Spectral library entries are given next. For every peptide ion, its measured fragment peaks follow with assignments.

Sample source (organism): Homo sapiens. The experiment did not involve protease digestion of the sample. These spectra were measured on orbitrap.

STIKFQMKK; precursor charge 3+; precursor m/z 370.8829
* 110.07:3.4
* 111.04:2.1
* 116.07:34.0
* 120.08:13.3 = immonium F
* 129.05:3.1
* 129.10:100.0 = y1-H2O+
* 130.09:14.3 = y1-NH3+
* 133.09:65.6
* 136.08:2.7
* 143.08:15.4
* 147.11:9.6 = y1+
* 149.05:2.0
* 157.13:2.2
* 159.11:3.0
* 161.09:16.2 = a2+
* 165.10:2.8
* 169.13:2.4
* 177.11:13.4
* 187.14:25.6
* 189.09:5.5 = b2+
* 197.13:4.2
* 203.08:3.7
* 215.14:2.0
* 227.03:2.7
* 227.04:3.5
* 242.19:2.1
* 257.07:4.3
* 257.20:2.5 = y2-H2O+
* 259.11:1.8
* 260.14:9.8
* 267.00:1.8
* 268.98:3.7
* 275.21:8.9 = y2+
* 276.13:15.5
* 276.17:2.3
* 285.01:81.5
* 285.23:1.9
* 299.06:6.0
* 301.13:1.9
* 304.17:2.2
* 341.19:1.8 = y5++
* 355.07:51.8
* 373.08:2.7
* 387.20:3.6
* 396.73:4.9 = y6-NH3++
* 404.23:2.4 = internal KFQ
* 405.25:8.0
* 405.74:1.8
* 407.17:3.9 = internal FQM
* 459.27:2.8
* 461.78:2.1 = y7++
* 490.30:1.9 = internal TIKF
* 516.29:4.1 = y4-H2O+
* 517.28:3.5 = y4-NH3+
* 519.20:2.8
* 534.31:4.5 = y4+
* 535.27:5.2 = internal KFQM
* 629.37:2.2
* 646.34:3.5
* 663.37:9.7
* 681.37:42.6 = y5+
* 792.44:2.9 = y6-NH3+
* 809.47:22.3 = y6+
* 859.62:2.1
Match probability: 0.99

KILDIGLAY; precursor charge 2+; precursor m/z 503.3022
* 110.07:5.2
* 119.05:4.9
* 120.08:17.6
* 123.04:4.9
* 129.10:19.0
* 132.10:3.9
* 133.09:4.3
* 136.08:65.2 = immonium Y
* 141.10:4.2
* 143.12:5.9 = internal IG-CO
* 147.04:4.3
* 150.06:2.7
* 155.12:3.8
* 157.13:2.6
* 159.09:2.2
* 165.05:57.4
* 166.09:6.3
* 169.13:2.4
* 169.17:3.4
* 171.11:6.4 = internal IG
* 182.08:100.0 = y1+
* 197.13:3.9
* 197.16:12.4
* 201.12:3.2 = internal LD-CO
* 203.08:3.7
* 207.11:6.1
* 214.19:4.3 = a2+
* 227.03:6.6
* 229.12:4.4 = internal LD
* 242.15:2.5 = internal GLA
* 242.19:3.1 = b2+
* 253.12:22.1 = y2+
* 284.20:3.9 = internal IGL
* 285.23:4.5
* 286.14:7.1 = internal DIG
* 299.06:2.1
* 327.28:4.2 = a3+
* 337.26:3.6 = b3-H2O+
* 342.20:3.3 = internal ILD
* 355.27:5.2 = b3+
* 371.23:3.0
* 399.22:14.2 = internal LDIG
* 412.29:3.2
* 424.29:8.8
* 426.31:2.7
* 452.25:2.0
* 452.29:2.6 = b4-H2O+
* 455.33:2.6
* 470.26:3.3
* 470.30:12.4 = b4+
* 484.31:4.1
* 509.31:2.4
* 512.31:4.3
* 527.32:5.1
* 555.39:2.6 = a5+
* 583.38:3.3 = b5+
* 612.41:9.4 = a6+
* 622.39:4.6 = b6-H2O+
* 640.40:29.8 = b6+
* 712.44:2.5
* 725.49:8.3 = a7+
* 753.49:13.8 = b7+
* 824.52:2.7 = b8+
* 951.81:2.1
Match probability: 0.99

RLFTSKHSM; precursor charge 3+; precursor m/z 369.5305
* 110.07:67.9 = immonium H
* 120.08:100.0 = immonium F
* 129.10:48.4
* 133.03:9.1
* 133.09:13.7
* 136.08:29.5
* 149.04:12.6
* 150.06:28.3 = y1+
* 155.12:5.4
* 156.08:7.0
* 157.11:23.7
* 165.05:8.3
* 167.06:17.0
* 169.97:8.2
* 170.14:11.3
* 173.13:33.7
* 177.96:4.9
* 182.08:14.8
* 183.10:5.0
* 183.15:12.0
* 187.98:6.3
* 199.98:6.0
* 211.14:5.9
* 223.17:9.6
* 225.10:22.2 = internal HS
* 225.17:13.6
* 227.03:7.6
* 229.11:15.1
* 231.12:62.2
* 237.09:7.5 = y2+
* 242.20:32.2 = a2+
* 243.11:7.0 = y4-NH3++
* 253.17:7.6 = b2-NH3+
* 270.19:63.2 = b2+
* 270.95:5.3
* 281.14:7.6
* 283.18:12.1
* 299.06:15.5
* 327.08:9.8
* 335.18:6.7
* 349.74:10.3
* 351.14:6.5
* 354.73:6.7
* 356.14:13.9 = y3-H2O+
* 374.15:26.3 = y3+
* 389.27:31.0 = a3+
* 400.23:6.2 = b3-NH3+
* 417.26:39.4 = b3+
* 436.23:6.5
* 500.30:6.5 = b4-H2O+
* 502.24:6.1 = y4+
* 518.31:5.4 = b4+
* 589.28:5.7 = y5+
* 605.34:10.6 = b5+
* 622.37:29.0
* 627.39:5.2
* 715.42:6.1 = b6-H2O+
* 733.44:33.0 = b6+
* 739.25:5.1
* 740.48:5.1
* 811.55:11.0
* 842.50:23.9
* 852.48:38.7 = b7-H2O+
* 975.53:6.8
Match probability: 0.99

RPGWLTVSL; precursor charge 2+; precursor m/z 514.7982
* 110.07:2.2
* 112.09:2.5 = immonium R-NH3
* 120.08:10.2
* 129.10:9.7
* 132.10:43.7 = y1+
* 136.08:5.2
* 155.12:2.3
* 157.11:2.4
* 157.13:2.7
* 159.11:2.1 = internal VS-CO
* 171.15:4.5
* 173.13:23.0
* 182.08:2.7
* 183.15:2.2
* 185.12:3.4
* 187.11:6.4 = internal VS
* 197.13:2.0
* 201.12:10.0 = y2-H2O+
* 203.14:2.4
* 219.13:51.8 = y2+
* 249.14:2.3 = b4++
* 254.16:3.5 = b2+
* 291.68:2.3
* 307.24:4.6
* 317.18:3.1
* 333.20:2.1
* 341.16:2.9 = internal PGW
* 382.73:3.0
* 457.73:2.0
* 469.27:3.7 = a4+
* 497.08:3.0
* 497.26:17.2 = b4+
* 570.32:2.0
* 582.35:18.5 = a5+
* 596.38:2.5
* 597.38:8.9
* 610.35:21.2 = b5+
* 650.34:2.2
* 666.37:7.1
* 667.37:17.6
* 667.40:2.4
* 683.40:27.3 = a6+
* 693.38:69.9 = b6-H2O+
* 710.47:4.5
* 711.39:64.9 = b6+
* 712.34:2.2
* 721.41:2.0
* 738.44:14.2
* 764.46:4.0
* 765.44:12.3
* 782.47:100.0 = a7+
* 783.33:2.1
* 786.40:8.6
* 786.52:8.5
* 797.43:2.2
* 810.46:21.1 = b7+
* 825.51:5.8
* 851.49:1.9
* 852.48:2.8
* 869.50:15.9 = a8+
* 879.48:10.2 = b8-H2O+
* 896.55:2.0
* 897.49:13.3 = b8+
* 899.48:5.6
Match probability: 0.99

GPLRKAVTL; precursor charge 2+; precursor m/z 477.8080
* 110.07:7.4
* 115.09:4.3
* 120.08:11.7
* 127.09:15.8 = a2+
* 129.10:42.0
* 132.10:15.1 = y1+
* 136.08:15.1
* 143.12:4.8
* 155.08:9.6 = b2+
* 157.10:8.1
* 169.13:3.3
* 171.11:4.1
* 183.15:5.3
* 185.09:5.9
* 185.16:33.4
* 186.12:19.7
* 187.14:6.1
* 199.11:3.6
* 201.12:4.5
* 211.14:4.0
* 213.16:8.5
* 215.14:6.2 = y2-H2O+
* 227.03:7.4
* 227.10:4.7
* 229.15:11.9
* 233.15:24.1 = y2+
* 268.17:3.8 = b3+
* 283.14:9.6
* 301.15:3.4
* 305.13:4.1
* 344.18:4.5
* 348.73:3.6
* 353.72:4.9
* 354.18:3.3
* 362.73:3.4
* 363.17:15.8
* 366.75:3.8
* 389.26:4.2
* 403.26:3.9 = y4+
* 412.26:4.7 = b8++
* 420.69:3.5
* 424.27:5.7 = b4+
* 441.29:5.4
* 464.21:3.9
* 517.24:4.8
* 535.25:12.8
* 552.36:10.3 = b5+
* 557.27:4.1
* 568.39:3.6
* 595.40:27.1 = a6+
* 605.39:25.5 = b6-H2O+
* 606.37:5.3 = b6-NH3+
* 623.40:43.4 = b6+
* 651.43:4.5
* 669.44:3.8 = y6-H2O+
* 677.45:9.5
* 679.43:3.6
* 694.47:100.0 = a7+
* 722.47:41.3 = b7+
* 724.45:3.3
* 743.33:5.9
* 795.52:17.2
* 841.53:16.7
* 908.60:6.3
Match probability: 0.99

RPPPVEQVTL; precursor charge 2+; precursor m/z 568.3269
* 110.07:10.4
* 112.09:4.9 = immonium R-NH3
* 120.08:16.1
* 129.07:5.3
* 129.10:32.0
* 132.10:14.1 = y1+
* 136.08:18.8
* 143.08:3.8
* 157.11:6.0
* 162.11:4.3
* 169.13:5.5
* 173.13:7.3
* 183.15:4.4
* 185.09:5.1
* 186.12:4.0
* 187.14:5.9
* 195.11:4.7
* 197.13:4.7
* 201.12:14.0
* 203.08:4.5
* 215.14:9.0 = y2-H2O+
* 224.64:7.7
* 233.15:28.3 = y2+
* 240.10:9.1
* 254.16:24.5 = b2+
* 256.13:4.2
* 258.11:4.5
* 312.16:4.2
* 325.65:7.0
* 423.22:6.2 = internal PPVE
* 433.20:5.2
* 447.69:6.9
* 487.76:10.7
* 519.34:10.9 = a5+
* 523.30:5.7
* 528.73:6.4
* 529.23:9.4
* 534.27:14.4
* 540.33:20.7
* 547.33:44.1 = b5+
* 551.29:6.1
* 632.32:9.9
* 647.35:5.5
* 648.38:12.2 = a6+
* 676.38:77.3 = b6+
* 693.40:6.1
* 776.44:41.2 = a7+
* 804.44:100.0 = b7+
* 817.44:10.9
* 858.49:11.2
* 875.44:4.1
* 875.51:97.2 = a8+
* 903.50:25.0 = b8+
* 907.49:3.8
* 911.40:22.9
* 920.45:11.9
* 928.43:14.4
* 976.56:4.4
* 986.54:4.7 = b9-H2O+
* 1031.46:8.6
* 1074.47:36.1
* 1091.50:39.1
* 1118.49:4.0
* 1179.57:7.1
Match probability: 0.99